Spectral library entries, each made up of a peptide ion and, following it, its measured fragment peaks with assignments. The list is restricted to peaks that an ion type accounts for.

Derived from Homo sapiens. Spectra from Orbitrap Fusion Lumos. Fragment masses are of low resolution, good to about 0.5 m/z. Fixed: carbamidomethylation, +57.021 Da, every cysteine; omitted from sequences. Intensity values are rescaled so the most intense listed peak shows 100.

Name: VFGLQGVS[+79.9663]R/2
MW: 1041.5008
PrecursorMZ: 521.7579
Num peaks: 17
120.15 46 Imm-F
175.09 12 y1
219.16 67 a2
247.11 26 b2
304.19 29 b3
400.25 28 y4-H3PO4
417.23 10 b4
423.37 34 y8-H3PO4++
472.93 41 prec-H3PO4++
498.29 10 y4
528.30 28 y5-H3PO4 or b5-NH3
641.39 13 y6-H3PO4
698.40 100 y7-H3PO4
699.40 25 y7-H3PO4 isotope
796.47 31 y7
797.42 9 y7 isotope
845.50 16 y8-H3PO4
Confidence in the match: very high